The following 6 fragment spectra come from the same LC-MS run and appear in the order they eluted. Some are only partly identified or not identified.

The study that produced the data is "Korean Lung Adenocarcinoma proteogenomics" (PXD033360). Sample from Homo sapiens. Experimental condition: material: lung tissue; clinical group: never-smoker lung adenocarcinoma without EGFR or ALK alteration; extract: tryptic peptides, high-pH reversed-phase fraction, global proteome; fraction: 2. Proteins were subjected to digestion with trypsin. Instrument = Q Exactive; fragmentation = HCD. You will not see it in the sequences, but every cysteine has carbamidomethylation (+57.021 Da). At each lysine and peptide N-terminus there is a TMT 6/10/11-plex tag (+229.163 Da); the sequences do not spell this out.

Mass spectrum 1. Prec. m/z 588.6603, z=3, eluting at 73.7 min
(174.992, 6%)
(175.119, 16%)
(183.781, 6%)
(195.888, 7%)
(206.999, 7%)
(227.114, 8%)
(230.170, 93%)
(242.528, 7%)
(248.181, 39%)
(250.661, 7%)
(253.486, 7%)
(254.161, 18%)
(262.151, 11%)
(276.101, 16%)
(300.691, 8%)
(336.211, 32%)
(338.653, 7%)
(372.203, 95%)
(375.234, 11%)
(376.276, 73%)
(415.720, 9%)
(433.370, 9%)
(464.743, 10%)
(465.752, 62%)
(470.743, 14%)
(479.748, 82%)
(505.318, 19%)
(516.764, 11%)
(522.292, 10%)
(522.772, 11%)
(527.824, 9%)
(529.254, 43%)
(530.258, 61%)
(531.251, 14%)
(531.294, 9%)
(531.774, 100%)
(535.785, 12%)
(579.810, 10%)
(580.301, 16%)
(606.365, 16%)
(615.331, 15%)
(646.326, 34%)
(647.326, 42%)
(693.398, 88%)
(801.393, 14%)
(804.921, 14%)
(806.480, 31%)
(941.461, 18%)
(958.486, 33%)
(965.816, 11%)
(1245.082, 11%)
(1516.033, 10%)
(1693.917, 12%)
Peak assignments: 230.17 is tag ion | 250.66 is b2²⁺ | 372.20 is b4²⁺ | 376.28 is y1 | 415.72 is b5²⁺ | 470.74 is b6-H2O²⁺ | 479.75 is b6²⁺ | 505.32 is y2 | 579.81 is b8²⁺ | 606.37 is y3 | 693.40 is y4 | 806.48 is y5 | 941.46 is b6-NH3 | 958.49 is b6
Peptide call: RNQN(deam)SQISTEK (fair) / RN(deam)QNSQISTEK (speculative) / RNQ(deam)NSQISTEK (speculative)
Positional isomers that this scan does not fully resolve.

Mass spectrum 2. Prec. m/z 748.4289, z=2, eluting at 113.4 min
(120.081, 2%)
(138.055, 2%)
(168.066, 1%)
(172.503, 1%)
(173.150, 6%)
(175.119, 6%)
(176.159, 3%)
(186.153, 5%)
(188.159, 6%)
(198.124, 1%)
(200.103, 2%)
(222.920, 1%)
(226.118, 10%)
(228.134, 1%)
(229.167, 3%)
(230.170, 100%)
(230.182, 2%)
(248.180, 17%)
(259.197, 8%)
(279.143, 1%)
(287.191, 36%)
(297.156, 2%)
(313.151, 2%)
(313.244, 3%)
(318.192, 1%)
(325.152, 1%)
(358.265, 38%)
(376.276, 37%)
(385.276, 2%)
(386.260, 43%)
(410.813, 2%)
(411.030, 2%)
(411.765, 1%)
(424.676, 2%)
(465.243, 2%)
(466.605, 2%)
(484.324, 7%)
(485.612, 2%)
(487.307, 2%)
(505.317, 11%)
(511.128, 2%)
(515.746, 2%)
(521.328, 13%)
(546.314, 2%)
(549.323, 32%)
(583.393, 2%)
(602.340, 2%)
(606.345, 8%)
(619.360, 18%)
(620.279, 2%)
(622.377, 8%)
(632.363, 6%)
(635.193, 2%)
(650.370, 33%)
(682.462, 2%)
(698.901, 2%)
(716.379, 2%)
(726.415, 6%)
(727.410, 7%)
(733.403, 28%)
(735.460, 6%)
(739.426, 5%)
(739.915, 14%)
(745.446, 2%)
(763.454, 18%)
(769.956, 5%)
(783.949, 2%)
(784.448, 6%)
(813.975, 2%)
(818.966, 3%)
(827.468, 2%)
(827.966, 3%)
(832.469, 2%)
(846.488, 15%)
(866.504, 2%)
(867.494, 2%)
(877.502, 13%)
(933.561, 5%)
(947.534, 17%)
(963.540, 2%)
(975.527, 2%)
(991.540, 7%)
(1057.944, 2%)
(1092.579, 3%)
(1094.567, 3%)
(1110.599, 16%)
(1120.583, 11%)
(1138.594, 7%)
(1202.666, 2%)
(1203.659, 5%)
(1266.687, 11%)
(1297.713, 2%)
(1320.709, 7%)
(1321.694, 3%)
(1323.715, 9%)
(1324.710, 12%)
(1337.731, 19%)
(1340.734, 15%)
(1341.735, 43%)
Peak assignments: 228.13 is LN internal | 230.17 is tag ion | 259.20 is a1 | 287.19 is b1 | 358.27 is a2 | 376.28 is y1 | 386.26 is b2 | 487.31 is y2-H2O | 505.32 is y2 | 521.33 is a3 | 549.32 is b3 | 602.34 is y3-NH3 | 619.36 is y3 | 622.38 is a4 | 632.36 is b4-H2O | 650.37 is b4 | 716.38 is y4-NH3 | 733.40 is y4 | 735.46 is a5 | 739.43 is precursor-H2O²⁺ | 739.92 is precursor-NH3²⁺ | 745.45 is b5-H2O | 763.45 is b5 | 846.49 is y5 | 877.50 is b6 | 947.53 is y6 | 963.54 is a7 | 991.54 is b7 | 1092.58 is y7-H2O | 1110.60 is y7 | 1120.58 is b8
Peptide call: GVYTLNNEK (firm)

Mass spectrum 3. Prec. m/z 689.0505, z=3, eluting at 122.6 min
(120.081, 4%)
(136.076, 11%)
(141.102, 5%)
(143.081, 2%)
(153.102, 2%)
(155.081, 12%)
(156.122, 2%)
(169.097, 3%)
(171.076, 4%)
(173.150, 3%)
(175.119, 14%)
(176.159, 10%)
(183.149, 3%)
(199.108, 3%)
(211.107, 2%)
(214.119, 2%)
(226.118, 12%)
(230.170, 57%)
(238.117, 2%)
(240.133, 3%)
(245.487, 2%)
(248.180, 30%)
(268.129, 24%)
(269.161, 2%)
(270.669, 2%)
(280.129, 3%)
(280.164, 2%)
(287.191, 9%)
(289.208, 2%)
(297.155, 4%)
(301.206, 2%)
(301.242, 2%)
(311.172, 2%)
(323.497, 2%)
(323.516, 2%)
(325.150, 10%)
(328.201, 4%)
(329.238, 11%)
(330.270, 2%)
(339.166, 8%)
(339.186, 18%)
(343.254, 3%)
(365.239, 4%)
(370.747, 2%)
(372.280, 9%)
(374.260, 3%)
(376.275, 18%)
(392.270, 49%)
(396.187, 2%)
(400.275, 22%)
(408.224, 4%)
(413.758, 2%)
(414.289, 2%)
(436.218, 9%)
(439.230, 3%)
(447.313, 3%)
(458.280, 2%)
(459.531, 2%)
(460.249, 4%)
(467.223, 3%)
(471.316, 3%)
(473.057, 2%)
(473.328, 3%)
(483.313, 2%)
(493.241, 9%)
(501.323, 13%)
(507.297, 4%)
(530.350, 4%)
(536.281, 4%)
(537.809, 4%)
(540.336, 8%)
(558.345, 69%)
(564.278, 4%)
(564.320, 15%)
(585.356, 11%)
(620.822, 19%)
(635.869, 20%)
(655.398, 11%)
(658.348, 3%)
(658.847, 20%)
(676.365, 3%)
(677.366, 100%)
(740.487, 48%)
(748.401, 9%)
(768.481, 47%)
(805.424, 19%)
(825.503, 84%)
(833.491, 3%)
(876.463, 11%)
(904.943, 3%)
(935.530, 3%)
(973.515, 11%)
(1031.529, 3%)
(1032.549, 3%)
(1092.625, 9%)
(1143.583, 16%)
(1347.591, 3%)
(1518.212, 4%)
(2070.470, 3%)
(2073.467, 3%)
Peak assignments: none made
Peptide call: no peptide assigned

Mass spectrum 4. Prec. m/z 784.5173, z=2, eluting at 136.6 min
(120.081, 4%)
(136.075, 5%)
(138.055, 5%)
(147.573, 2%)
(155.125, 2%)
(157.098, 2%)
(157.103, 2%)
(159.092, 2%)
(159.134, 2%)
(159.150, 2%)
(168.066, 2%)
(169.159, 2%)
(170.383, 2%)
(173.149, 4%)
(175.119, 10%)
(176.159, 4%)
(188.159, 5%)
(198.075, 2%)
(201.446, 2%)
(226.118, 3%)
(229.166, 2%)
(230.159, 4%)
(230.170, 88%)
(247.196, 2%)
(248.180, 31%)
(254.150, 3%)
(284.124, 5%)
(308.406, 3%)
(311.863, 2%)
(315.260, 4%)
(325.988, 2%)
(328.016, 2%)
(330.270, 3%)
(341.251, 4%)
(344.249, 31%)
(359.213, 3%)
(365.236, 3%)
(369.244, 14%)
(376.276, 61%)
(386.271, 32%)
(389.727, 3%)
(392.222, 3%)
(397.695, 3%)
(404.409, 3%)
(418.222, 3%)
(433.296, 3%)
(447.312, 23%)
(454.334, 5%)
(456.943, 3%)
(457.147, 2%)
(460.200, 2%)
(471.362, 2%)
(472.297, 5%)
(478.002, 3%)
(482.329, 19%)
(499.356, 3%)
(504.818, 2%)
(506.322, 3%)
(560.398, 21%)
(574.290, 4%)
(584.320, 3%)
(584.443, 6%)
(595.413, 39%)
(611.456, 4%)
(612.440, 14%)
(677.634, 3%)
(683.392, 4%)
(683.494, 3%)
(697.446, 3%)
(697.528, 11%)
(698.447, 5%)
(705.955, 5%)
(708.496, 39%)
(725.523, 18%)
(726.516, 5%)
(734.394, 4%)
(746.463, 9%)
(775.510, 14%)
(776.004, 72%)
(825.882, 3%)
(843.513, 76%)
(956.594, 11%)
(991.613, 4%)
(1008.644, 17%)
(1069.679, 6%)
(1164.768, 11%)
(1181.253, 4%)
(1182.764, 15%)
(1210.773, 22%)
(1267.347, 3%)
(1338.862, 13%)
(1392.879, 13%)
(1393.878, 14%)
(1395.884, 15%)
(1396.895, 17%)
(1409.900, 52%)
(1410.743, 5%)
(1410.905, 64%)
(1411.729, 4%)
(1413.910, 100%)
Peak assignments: 230.17 is tag ion | 284.12 is PGE internal | 376.28 is y1 | 386.27 is b1 | 447.31 is y2 | 471.36 is a2 | 482.33 is b2-NH3 | 499.36 is b2 | 504.82 is b7²⁺ | 560.40 is y3 | 584.44 is a3 | 595.41 is b3-NH3 | 612.44 is b3 | 697.53 is a4 | 708.50 is b4-NH3 | 725.52 is b4 | 746.46 is y5 | 775.51 is precursor-H2O²⁺ | 776.00 is precursor-NH3²⁺ | 843.51 is y6 | 956.59 is y7 | 991.61 is b7-NH3 | 1008.64 is b7 | 1069.68 is y8 | 1164.77 is y9-H2O | 1182.76 is y9
Peptide call: RLLLPGELAK (firm)

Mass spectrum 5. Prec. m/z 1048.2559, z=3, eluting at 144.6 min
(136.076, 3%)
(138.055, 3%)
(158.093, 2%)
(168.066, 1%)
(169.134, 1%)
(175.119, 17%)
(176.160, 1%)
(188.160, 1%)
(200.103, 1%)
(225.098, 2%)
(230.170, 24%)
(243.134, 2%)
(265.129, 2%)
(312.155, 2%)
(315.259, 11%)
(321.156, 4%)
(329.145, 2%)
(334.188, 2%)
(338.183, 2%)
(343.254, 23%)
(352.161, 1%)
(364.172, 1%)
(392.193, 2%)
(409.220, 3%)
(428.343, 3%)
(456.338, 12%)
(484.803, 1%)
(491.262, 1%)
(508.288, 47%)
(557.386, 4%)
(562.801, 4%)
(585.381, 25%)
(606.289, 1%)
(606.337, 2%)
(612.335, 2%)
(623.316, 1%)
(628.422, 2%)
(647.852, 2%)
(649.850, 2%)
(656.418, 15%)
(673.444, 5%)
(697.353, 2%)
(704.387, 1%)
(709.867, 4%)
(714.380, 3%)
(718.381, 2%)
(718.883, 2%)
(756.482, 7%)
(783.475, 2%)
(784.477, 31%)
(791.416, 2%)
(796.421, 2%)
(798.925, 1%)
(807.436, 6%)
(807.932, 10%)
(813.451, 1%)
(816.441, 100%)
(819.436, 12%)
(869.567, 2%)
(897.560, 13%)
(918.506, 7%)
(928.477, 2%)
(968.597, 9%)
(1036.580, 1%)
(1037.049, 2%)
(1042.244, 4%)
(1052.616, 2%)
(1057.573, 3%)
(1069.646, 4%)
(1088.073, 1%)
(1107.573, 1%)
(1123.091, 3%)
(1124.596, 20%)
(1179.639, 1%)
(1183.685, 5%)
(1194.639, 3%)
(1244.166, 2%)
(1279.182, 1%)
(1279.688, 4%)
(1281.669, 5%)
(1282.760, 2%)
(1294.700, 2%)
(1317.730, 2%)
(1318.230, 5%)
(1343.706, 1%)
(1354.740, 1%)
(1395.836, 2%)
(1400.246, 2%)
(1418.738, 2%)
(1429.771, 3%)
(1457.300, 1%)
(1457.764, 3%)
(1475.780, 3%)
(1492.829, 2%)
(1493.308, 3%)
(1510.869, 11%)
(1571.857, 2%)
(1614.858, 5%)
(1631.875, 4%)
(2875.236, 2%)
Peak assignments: 136.08 is Y immonium | 158.09 is y1-NH3 | 175.12 is y1 | 200.10 is AQ internal | 225.10 is HS internal | 230.17 is tag ion | 243.13 is LE internal | 312.16 is DPV internal | 315.26 is a1 | 321.16 is y2-NH3 | 329.15 is EAQ internal | 334.19 is PVH internal | 338.18 is y2 | 343.25 is b1 | 392.19 is y3-NH3 | 409.22 is y3 | 428.34 is a2 | 456.34 is b2 | 491.26 is y4-NH3 | 508.29 is y4 | 557.39 is a3 | 585.38 is b3 | 606.29 is y5-NH3 | 606.34 is y10²⁺ | 623.32 is y5 | 628.42 is a4 | 649.85 is y11²⁺ | 656.42 is b4 | 709.87 is y12-NH3²⁺ | 714.38 is PVHSHR internal | 718.38 is y12²⁺ | 718.88 is y12²⁺ 13C | 756.48 is a5 | 784.48 is b5 | 807.44 is y14-H2O²⁺ | 807.93 is y14-NH3²⁺ | 816.44 is y14²⁺ | 819.44 is y7 | 869.57 is a6 | 897.56 is b6 | 918.51 is y8 | 968.60 is b7 | 1037.05 is y19²⁺ | 1042.24 is precursor-NH3³⁺ | 1052.62 is b8-NH3 | 1057.57 is y9-NH3 | 1069.65 is b8 | 1123.09 is y21²⁺ | 1179.64 is y22²⁺ | 1183.69 is b10 | 1194.64 is y10-NH3 | 1279.18 is y24²⁺ | 1279.69 is y24²⁺ 13C | 1281.67 is y11-NH3 | 1282.76 is b11 | 1317.73 is b23²⁺ | 1318.23 is b23²⁺ 13C | 1343.71 is y25²⁺ | 1395.84 is b12 | 1400.25 is y26²⁺ | 1418.74 is y12-NH3 | 1510.87 is b13 | 1614.86 is y14-NH3 | 1631.88 is y14
Peptide call: LLEAQIATGGVIDPVHSHRVPVDVAYR via the M+1 peak (firm)

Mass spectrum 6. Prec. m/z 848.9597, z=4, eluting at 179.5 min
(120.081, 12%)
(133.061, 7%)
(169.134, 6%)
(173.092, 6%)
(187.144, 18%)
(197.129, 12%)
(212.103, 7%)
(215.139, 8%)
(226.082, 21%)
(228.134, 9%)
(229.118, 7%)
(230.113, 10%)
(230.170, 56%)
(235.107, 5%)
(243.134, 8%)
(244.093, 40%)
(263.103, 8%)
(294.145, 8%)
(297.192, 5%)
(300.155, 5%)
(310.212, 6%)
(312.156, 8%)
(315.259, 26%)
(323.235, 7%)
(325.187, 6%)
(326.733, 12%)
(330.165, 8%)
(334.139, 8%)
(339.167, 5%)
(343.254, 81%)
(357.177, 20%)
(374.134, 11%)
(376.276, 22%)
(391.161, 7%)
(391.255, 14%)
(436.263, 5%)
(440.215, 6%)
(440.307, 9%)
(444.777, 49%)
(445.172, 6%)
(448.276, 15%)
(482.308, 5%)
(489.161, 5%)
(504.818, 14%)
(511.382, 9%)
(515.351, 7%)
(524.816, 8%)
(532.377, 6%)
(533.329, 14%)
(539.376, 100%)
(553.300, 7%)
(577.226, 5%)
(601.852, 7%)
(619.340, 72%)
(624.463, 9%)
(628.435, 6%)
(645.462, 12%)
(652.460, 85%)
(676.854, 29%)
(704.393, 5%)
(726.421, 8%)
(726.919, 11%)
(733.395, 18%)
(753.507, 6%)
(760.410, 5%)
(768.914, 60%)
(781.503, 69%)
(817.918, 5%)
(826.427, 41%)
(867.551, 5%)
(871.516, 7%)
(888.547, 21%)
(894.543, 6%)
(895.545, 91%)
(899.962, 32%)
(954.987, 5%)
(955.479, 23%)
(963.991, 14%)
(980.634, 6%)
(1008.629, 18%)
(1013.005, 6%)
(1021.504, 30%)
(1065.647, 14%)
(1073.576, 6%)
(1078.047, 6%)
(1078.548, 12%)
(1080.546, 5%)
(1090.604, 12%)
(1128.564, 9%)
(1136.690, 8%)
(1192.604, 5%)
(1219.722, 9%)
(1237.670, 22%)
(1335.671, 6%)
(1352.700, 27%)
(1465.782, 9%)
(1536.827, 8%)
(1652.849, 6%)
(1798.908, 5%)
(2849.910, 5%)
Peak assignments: 120.08 is F immonium | 169.13 is PV-CO internal | 173.09 is AT internal | 187.14 is TL-CO internal | 197.13 is PV internal | 212.10 is GAT-H2O internal | 215.14 is TL internal | 226.08 is EN-H2O internal | 228.13 is NL internal | 229.12 is LD internal | 230.11 is GAT internal | 230.17 is tag ion | 235.11 is FS internal | 243.13 is IE internal | 244.09 is EN internal | 263.10 is FD internal | 300.16 is DAI internal | 310.21 is PVI internal | 312.16 is TLD-H2O internal | 315.26 is a1 | 323.24 is y3²⁺ | 330.17 is TLD internal | 334.14 is FDA internal | 339.17 is IEN-H2O internal | 343.25 is b1 | 357.18 is IEN internal | 376.28 is y1 | 391.16 is DQF internal | 436.26 is y5-NH3²⁺ | 440.31 is b2 | 444.78 is y5²⁺ | 511.38 is a3 | 515.35 is y2-NH3 | 532.38 is y2 | 539.38 is b3 | 553.30 is PVIEN internal | 619.34 is y8²⁺ | 624.46 is a4 | 628.44 is y3-NH3 | 645.46 is y3 | 652.46 is b4 | 676.85 is y9²⁺ | 733.40 is y10²⁺ | 753.51 is a5 | 768.91 is y11²⁺ | 781.50 is b5 | 817.92 is y12-NH3²⁺ | 826.43 is y12²⁺ | 867.55 is a6 | 871.52 is y5-NH3 | 888.55 is y5 | 895.55 is b6 | 899.96 is y13²⁺ | 954.99 is y14-H2O²⁺ | 955.48 is y14-NH3²⁺ | 963.99 is y14²⁺ | 980.63 is a7 | 1008.63 is b7 | 1021.50 is y15²⁺ | 1065.65 is b8 | 1073.58 is y7-NH3 | 1078.05 is y16²⁺ | 1078.55 is y16²⁺ 13C | 1090.60 is y7 | 1128.56 is y17²⁺ | 1136.69 is b9 | 1192.60 is y19²⁺ | 1219.72 is b10-H2O | 1237.67 is y8 | 1335.67 is y9-NH3 | 1352.70 is y9 | 1465.78 is y10 | 1536.83 is y11 | 1798.91 is y13
Peptide call: IPVIENLGATLDQFDAIDFSDNEIRK via the M+1 peak (firm)